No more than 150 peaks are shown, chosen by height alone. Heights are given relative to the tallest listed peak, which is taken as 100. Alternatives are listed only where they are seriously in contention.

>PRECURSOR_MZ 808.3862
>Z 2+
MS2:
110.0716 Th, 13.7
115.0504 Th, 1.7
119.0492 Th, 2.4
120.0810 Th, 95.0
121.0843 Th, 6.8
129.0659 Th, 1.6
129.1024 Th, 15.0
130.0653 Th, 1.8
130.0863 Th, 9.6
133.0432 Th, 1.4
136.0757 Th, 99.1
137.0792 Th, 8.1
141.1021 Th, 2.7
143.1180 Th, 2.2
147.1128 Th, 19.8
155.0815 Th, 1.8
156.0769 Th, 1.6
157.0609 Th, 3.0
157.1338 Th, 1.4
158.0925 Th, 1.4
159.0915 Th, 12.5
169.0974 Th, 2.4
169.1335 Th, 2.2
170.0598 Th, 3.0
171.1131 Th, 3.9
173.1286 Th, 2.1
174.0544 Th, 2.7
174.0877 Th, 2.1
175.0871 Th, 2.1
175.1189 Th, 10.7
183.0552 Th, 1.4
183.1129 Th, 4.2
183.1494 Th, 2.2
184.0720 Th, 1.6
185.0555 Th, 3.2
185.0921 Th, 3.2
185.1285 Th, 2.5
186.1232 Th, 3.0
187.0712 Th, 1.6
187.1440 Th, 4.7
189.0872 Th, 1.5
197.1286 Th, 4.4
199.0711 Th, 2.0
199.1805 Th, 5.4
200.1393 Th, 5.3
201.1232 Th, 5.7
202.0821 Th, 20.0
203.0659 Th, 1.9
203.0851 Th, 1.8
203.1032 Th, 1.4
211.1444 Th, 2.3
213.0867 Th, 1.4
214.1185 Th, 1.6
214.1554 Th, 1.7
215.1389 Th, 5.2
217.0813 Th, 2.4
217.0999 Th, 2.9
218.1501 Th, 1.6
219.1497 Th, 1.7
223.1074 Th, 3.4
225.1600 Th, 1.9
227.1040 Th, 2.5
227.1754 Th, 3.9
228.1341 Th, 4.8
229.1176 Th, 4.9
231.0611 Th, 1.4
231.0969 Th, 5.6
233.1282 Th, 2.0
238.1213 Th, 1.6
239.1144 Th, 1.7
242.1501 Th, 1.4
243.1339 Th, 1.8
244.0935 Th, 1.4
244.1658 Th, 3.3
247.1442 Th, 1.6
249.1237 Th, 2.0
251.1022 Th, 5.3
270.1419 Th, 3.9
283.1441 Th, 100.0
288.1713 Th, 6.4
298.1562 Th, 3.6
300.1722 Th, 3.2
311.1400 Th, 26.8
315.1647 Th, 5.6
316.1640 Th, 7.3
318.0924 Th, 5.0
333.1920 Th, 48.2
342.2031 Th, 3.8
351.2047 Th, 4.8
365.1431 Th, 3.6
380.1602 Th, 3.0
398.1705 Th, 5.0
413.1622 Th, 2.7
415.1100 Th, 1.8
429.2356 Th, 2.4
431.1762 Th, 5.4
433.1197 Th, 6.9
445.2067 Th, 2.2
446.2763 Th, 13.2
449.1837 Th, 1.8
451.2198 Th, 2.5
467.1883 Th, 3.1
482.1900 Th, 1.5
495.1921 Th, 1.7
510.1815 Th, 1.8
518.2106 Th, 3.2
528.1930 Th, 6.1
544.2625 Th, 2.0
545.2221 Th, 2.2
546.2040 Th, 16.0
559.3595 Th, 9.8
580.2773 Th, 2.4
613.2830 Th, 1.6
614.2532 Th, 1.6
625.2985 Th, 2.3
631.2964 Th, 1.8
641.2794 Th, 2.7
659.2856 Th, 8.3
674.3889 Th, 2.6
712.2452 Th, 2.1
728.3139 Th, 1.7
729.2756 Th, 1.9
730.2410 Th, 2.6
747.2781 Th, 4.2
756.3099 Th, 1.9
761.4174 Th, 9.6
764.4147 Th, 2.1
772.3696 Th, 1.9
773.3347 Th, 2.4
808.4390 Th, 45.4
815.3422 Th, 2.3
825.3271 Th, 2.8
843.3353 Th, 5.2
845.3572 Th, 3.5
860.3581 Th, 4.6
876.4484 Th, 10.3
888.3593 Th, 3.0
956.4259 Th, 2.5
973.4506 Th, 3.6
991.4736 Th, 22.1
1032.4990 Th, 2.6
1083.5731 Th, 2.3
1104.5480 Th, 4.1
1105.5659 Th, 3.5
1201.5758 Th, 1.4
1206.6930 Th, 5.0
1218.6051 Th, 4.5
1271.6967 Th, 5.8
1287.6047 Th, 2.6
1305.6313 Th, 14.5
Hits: {"FYSNLDDSDLIWK": "confident, 99%"}
Modifications: none
Elemental formula: C75H106N16O24
Theoretical neutral mass: 1614.7566 Da
Explained intensity: 66%
Bonds covered: 11 of 12
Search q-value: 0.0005
Assignments:
| m/z | ion |
|---|---|
| 120.0810 | immonium F |
| 121.0843 | immonium F M+1 |
| 129.1024 | y1-H2O |
| 130.0863 | y1-NH3 |
| 136.0757 | immonium Y |
| 137.0792 | immonium Y M+1 |
| 147.1128 | y1 |
| 159.0915 | immonium W |
| 174.0877 | SN-CO internal |
| 184.0720 | SN-H2O internal |
| 185.0555 | DS-H2O internal |
| 199.1805 | LI-CO internal |
| 200.1393 | NL-CO internal |
| 201.1232 | LD-CO internal |
| 202.0821 | SN internal |
| 203.0659 | DS internal |
| 203.0851 | SN internal M+1 |
| 223.1074 | YS-CO internal |
| 227.1754 | LI internal |
| 228.1341 | NL internal |
| 229.1176 | LD internal |
| 231.0611 | DD internal |
| 251.1022 | YS internal |
| 283.1441 | a2 |
| 300.1722 | IW internal |
| 311.1400 | b2 |
| 315.1647 | SNL internal |
| 316.1640 | y2-NH3 |
| 318.0924 | DDS internal |
| 333.1920 | y2 |
| 342.2031 | DLI internal |
| 365.1431 | YSN internal |
| 380.1602 | b3-H2O |
| 398.1705 | b3 |
| 429.2356 | SDLI internal |
| 431.1762 | LDDS internal |
| 433.1197 | DDSD internal |
| 446.2763 | y3 |
| 495.1921 | b4-NH3 |
| 559.3595 | y4 |
| 625.2985 | b5 |
| 674.3889 | y5 |
| 761.4174 | y6 |
| 876.4484 | y7 |
| 991.4736 | y8 |
| 1104.5480 | y9 |
| 1201.5758 | y10-NH3 |
| 1218.6051 | y10 |
| 1305.6313 | y11 |

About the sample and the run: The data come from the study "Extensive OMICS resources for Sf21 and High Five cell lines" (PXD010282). Organisms in this study: Spodoptera frugiperda and Trichoplusia ni. Sample conditions: strain: Sf21; material: cells; extract: tryptic peptides, high pH reversed-phase prefractionated; method: MaxQuant Andromeda peak list, HCD FTMS. Digested with trypsin. Peaks come from MaxQuant's processed lists, in which most multiply charged fragments are given as 1+.